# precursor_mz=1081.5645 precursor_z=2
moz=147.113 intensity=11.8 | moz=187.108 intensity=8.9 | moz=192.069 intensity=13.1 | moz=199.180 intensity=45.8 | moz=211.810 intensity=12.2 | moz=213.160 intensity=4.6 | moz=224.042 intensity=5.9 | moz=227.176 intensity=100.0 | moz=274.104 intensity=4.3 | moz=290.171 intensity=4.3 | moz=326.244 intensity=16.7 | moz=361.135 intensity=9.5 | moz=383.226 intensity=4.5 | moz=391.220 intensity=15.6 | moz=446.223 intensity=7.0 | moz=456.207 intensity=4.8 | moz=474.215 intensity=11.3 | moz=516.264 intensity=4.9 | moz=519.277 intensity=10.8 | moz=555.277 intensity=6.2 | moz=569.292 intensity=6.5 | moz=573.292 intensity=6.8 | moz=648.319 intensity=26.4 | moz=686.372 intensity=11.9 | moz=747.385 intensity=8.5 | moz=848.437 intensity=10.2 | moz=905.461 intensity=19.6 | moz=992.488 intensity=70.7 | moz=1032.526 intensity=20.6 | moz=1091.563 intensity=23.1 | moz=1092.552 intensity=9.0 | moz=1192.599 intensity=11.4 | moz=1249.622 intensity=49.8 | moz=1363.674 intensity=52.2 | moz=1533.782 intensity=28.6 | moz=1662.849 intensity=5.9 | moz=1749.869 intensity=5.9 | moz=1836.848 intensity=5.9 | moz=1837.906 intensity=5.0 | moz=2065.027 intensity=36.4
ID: ILVSSEGINGTVSGTVEQTE[+14.0157]K (confidence 0.90)
Mods: methylation on E20
Elemental formula: C91H156N24O36
Monoisotopic mass: 2161.1114 Da
Error: +1.4 ppm
Source protein: tRNA uridine(34) hydroxylase (trhO, O31457)
Residues: 39-59
Fragment annotation:
y1 147.113
internal VS 187.108
a2 199.180
internal LV 213.160
b2 227.176
internal SEG 274.104
y2 290.171
b3 326.244
internal SSEG 361.135
y3 391.220
y4 519.277
y5 648.319
b7 686.372
y6 747.385
y7 848.437
y8 905.461
y9 992.488
y10 1091.563
y11 1192.599
y12 1249.622
y13 1363.674
y15 1533.782
y17 1749.869

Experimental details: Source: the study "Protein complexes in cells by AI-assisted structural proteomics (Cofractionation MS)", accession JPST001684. The sample under study is from Bacillus subtilis subsp. subtilis str. 168. Experimental condition: strain: 168. Proteolytic enzyme: trypsin. Recorded on Q Exactive.